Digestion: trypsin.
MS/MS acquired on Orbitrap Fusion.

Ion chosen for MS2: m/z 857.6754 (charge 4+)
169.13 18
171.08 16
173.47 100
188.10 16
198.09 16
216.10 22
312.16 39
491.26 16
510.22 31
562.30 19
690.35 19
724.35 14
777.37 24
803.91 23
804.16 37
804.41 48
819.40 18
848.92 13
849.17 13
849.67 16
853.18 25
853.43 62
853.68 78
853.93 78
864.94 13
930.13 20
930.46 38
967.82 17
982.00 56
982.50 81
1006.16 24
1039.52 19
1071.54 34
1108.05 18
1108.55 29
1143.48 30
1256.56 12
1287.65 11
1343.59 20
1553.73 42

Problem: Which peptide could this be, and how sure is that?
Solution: QSPVDINTSTAVHDPALKPLSLC[Carboxymethyl]YEQATSQR
Chance of being right: 99%

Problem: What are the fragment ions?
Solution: 188.10 [a2], 198.09 [b2-H2O], 216.10 [b2], 312.16 [internal-PVD], 491.26 [y4], 510.22 [b5-NH3], 562.30 [y5], 690.35 [y6], 724.35 [b14-H2O^2], 777.37 [y13^2], 803.91 [y29^4], 804.16 [y29^4 iso1], 804.41 [y29^4 iso2], 819.40 [y7], 853.18 [parent-H2O^4], 853.43 [parent-NH3^4], 853.68 [parent-NH3^4 iso1], 853.93 [parent-NH3^4 iso2], 864.94 [b17-H2O^2], 930.13 [y25^3], 930.46 [y25^3 iso1], 967.82 [y26^3], 982.00 [y17^2], 982.50 [y17^2 iso1], 1006.16 [y27^3], 1039.52 [y18^2], 1071.54 [y29^3], 1108.05 [y19^2], 1108.55 [y19^2 iso1], 1143.48 [y9], 1256.56 [y10], 1343.59 [y11], 1553.73 [y13]